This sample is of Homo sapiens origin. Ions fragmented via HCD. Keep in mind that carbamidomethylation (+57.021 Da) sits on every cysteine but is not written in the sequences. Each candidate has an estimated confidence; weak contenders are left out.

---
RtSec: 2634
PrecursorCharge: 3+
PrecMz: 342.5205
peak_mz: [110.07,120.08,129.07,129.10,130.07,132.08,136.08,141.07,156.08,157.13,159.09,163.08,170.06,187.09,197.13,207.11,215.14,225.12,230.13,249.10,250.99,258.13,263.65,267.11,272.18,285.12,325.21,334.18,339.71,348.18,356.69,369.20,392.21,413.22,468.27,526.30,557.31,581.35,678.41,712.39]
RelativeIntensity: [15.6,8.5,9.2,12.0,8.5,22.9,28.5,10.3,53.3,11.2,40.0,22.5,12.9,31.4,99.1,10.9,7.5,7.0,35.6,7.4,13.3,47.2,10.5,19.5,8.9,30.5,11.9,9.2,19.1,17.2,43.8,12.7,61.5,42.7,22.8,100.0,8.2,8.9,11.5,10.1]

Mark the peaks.
156.08 y(1) +H; 285.12 y(2) +E; 413.22 y(3) +K; 207.11 y(3)++; 526.30 y(4) +L; 263.65 y(4)++; 712.39 y(5) +W; 356.69 y(5)++; 392.21 y(6)++ +A; 267.11 y(2)-H2O; 348.18 y(5)-NH3++; 225.12 b(2)-H2O; 215.14 a(2); 230.13 internal-AW-CO; 258.13 internal-AW; 557.31 internal-WLKE; 110.07 Imm-H; 159.09 Imm-W

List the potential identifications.
1) ELAWLKEH 0.99

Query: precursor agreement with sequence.
A theoretical m/z of 342.5187 puts the error at +5.3 ppm.

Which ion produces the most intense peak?
m/z 526.30: y(4), the last 4 residues (LKEH), charge 1+.